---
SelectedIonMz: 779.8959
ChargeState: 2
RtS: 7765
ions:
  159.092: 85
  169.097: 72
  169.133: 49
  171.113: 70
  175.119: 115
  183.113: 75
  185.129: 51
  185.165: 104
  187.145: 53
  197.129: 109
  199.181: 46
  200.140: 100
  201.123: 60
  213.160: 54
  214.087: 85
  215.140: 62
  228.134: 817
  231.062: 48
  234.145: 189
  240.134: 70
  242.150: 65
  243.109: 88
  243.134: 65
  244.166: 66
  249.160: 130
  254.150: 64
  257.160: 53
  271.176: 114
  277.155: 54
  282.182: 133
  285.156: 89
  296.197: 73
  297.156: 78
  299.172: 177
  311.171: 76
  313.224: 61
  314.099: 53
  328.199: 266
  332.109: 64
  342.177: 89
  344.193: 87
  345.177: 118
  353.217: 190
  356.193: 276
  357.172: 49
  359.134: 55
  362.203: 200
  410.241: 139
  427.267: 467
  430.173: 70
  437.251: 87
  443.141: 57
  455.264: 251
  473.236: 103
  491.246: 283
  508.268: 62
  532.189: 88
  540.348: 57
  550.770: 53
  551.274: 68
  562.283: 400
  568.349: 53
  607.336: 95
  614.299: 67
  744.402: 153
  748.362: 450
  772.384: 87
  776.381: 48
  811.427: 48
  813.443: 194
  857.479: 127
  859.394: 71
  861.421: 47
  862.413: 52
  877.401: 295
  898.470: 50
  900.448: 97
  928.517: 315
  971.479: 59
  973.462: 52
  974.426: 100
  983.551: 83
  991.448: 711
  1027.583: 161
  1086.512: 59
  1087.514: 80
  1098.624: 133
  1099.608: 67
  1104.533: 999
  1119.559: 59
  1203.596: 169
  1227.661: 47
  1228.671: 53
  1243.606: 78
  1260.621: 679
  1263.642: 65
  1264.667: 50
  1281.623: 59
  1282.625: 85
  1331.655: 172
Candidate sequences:
#1 GGLAGVLNEWAEQSK (prob. 99%)
Modifications: none; Calculated mass: 1557.7787 Da; Bonds covered: 11 of 14; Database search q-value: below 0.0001; Protein's organism: Aquifex aeolicus; Precursor neutral mass: 1557.777 Da
Assigned peaks:
mz,ion
234.145,y2
362.203,y3
491.246,y4
562.283,y5
748.362,y6
877.401,y7
991.448,y8
1104.533,y9
1203.596,y10
1260.621,y11
1331.655,y12
228.134,b3
299.172,b4
356.193,b5
455.264,b6
568.349,b7
811.427,b9
344.193,y3-H2O
345.177,y3-NH3
473.236,y4-H2O
859.394,y7-H2O
974.426,y8-NH3
1086.512,y9-H2O
1087.514,y9-NH3
1243.606,y11-NH3
437.251,b6-H2O
200.140,a3
271.176,a4
328.199,a5
427.267,a6
540.348,a7
171.113,internal GL
185.129,internal LA
185.165,internal VL-CO
213.160,internal VL
242.150,internal GLA
430.173,internal NEW
159.092,imm. W

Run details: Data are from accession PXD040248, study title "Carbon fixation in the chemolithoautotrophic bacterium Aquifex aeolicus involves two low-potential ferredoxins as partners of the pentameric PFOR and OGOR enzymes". The biological source of the sample is Aquifex aeolicus. Sample details: strain: VF5; material: cells; medium: SME mineral medium with thiosulfate under H2/CO2; time: late exponential phase; extract: total protein extract (5% SDS), S-Trap digestion. Protein cleavage by trypsin. The instrument in this experiment was Q Exactive; ions were fragmented by HCD.